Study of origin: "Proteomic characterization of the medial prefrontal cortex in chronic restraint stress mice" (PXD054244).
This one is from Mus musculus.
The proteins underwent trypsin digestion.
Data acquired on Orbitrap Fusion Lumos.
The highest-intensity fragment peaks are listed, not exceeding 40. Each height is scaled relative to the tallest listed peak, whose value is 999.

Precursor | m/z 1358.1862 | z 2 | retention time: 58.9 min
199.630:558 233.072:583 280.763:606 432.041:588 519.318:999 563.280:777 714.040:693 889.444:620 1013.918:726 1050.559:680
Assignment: [TMTpro]-VDGETMIIMDSFALPVEGTETR (possible, 60%)
Neutral mass: 2714.358 Da
Peaks accounted for: {"519.318": "b2", "563.280": "y5", "1050.559": "b7"}